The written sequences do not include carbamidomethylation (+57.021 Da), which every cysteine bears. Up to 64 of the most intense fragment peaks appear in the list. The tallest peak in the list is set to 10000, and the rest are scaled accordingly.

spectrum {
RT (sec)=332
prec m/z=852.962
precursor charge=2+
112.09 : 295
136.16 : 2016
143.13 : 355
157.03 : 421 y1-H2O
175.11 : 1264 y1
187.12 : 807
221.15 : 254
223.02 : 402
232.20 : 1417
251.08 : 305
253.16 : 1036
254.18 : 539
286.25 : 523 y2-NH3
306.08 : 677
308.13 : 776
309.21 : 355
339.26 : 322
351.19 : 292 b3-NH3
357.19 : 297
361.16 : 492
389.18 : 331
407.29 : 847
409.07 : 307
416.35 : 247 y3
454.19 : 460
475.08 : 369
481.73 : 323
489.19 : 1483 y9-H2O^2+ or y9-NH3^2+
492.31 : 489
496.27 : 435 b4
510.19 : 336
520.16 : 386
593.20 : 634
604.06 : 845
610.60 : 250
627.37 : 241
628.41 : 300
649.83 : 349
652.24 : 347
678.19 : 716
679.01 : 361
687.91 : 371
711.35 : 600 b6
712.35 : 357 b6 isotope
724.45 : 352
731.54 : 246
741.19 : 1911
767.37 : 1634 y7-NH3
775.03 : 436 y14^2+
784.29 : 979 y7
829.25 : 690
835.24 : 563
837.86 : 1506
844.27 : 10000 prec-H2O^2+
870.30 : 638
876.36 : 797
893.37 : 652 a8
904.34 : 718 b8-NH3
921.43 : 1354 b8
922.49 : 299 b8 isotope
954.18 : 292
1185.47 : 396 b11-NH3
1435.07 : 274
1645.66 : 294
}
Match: RPNQSQPLPPSSLQR (secure, 99%)
Calculated monoisotopic mass: 1703.9067 Da
Observed mass: 1703.909 Da
Stretches of unproven order: P2-Q4, S5-Q6, P7-L8, P9-S12, L13-Q14

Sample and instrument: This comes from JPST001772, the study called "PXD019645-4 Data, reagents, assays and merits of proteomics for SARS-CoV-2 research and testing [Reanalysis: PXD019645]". Proteins were digested with trypsin. These spectra were measured on Orbitrap Fusion Lumos. The fragment scans are low resolution (about ±0.5 m/z).